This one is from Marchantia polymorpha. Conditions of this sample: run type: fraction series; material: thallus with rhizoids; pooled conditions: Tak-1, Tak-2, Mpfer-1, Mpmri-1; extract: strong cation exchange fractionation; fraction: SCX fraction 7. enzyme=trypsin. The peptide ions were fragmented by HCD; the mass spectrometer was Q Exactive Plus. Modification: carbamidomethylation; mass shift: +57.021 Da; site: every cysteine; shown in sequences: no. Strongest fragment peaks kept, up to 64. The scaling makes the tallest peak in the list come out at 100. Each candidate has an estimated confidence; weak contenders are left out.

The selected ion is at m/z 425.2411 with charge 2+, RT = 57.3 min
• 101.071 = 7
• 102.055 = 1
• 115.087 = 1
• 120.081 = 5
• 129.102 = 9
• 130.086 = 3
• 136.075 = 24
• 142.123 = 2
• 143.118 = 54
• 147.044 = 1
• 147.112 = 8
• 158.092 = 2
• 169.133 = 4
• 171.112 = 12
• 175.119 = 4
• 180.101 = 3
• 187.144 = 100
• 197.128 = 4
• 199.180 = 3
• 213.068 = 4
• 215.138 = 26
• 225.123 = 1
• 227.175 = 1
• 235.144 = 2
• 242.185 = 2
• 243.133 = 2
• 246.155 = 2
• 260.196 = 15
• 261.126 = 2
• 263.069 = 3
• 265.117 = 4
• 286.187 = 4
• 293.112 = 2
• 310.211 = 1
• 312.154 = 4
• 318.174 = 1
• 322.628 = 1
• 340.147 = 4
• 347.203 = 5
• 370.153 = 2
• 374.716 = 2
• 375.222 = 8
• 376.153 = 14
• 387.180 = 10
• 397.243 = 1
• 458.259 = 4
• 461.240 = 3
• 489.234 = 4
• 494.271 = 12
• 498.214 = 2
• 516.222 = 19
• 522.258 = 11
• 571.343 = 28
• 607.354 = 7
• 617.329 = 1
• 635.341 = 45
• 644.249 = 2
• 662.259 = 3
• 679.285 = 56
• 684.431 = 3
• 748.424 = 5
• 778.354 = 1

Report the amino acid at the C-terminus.
Lysine, symbol K.

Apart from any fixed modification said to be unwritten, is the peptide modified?
Yes, it bears oxidation on M4.

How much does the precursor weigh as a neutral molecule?
Applying (m/z − 1.00728) × 2 yields 848.468 Da.

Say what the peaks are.
147.112: y1 +K
260.196: y2 +L
375.222: y3 +D
522.258: y4 +M(+15.99)
635.341: y5 +L
318.174: y5^2+
748.424: y6 +L
374.716: y6^2+
215.138: b2 +TL
129.102: y1-H2O
130.086: y1-NH3
242.185: y2-H2O
458.259: y4-CH4SO
571.343: y5-CH4SO
617.329: y5-H2O
684.431: y6-CH4SO
197.128: b2-H2O
310.211: b3-H2O
187.144: a2
199.180: int. LL-CO
227.175: int. LL
261.126: int. LM(+15.99)
263.069: int. M(+15.99)D
376.153: int. LM(+15.99)D
489.234: int. LLM(+15.99)D

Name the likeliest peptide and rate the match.
TLLM(+15.99)DLK [0.99]